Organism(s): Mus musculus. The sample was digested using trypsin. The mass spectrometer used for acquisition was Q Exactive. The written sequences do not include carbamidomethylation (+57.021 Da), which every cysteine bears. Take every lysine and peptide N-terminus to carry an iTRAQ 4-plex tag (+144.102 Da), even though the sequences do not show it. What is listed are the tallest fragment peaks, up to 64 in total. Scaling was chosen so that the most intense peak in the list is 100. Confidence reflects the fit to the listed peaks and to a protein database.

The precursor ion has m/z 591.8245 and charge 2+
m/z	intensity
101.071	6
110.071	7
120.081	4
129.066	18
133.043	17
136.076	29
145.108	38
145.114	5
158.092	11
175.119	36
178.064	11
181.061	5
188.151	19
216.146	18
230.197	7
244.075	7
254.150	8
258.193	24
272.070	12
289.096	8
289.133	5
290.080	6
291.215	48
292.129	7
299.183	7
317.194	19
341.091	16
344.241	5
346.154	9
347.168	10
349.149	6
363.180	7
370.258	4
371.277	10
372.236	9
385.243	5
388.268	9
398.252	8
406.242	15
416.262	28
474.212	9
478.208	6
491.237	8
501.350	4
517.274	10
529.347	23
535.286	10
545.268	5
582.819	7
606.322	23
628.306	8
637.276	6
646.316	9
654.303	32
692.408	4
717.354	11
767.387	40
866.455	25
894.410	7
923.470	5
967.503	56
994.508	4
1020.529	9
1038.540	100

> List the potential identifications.
- ATVLYQGMR | very strong, 99%

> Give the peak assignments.
| m/z | ion |
|---|---|
| 967.503 | y8 |
| 767.387 | y6 |
| 145.108 | cleaved tag |
| 175.119 | y1 |
| 654.303 | y5 |
| 136.076 | imm. Y |
| 416.262 | b3 |
| 866.455 | y7 |
| 529.347 | b4 |
| 317.194 | b2 |
| 188.151 | a1 |
| 216.146 | b1 |
| 158.092 | y1-NH3 |
| 388.268 | a3 |
| 346.154 | y3-NH3 |
| 474.212 | y4-NH3 |
| 491.237 | y4 |
| 398.252 | b3-H2O |
| 363.180 | y3 |
| 299.183 | b2-H2O |
| 582.819 | precursor-H2O++ |
| 292.129 | YQ internal |
| 637.276 | y5-NH3 |
| 101.071 | imm. Q |
| 349.149 | YQG internal |
| 289.133 | y2-NH3 |
| 692.408 | b5 |
| 501.350 | a4 |

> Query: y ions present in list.
y1, y3, y4, y5, y6, y7 and y8.

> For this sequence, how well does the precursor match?
m/z (calc) = 591.8247; error = -0.4 ppm.

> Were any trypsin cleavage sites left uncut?
Missed cleavages: none.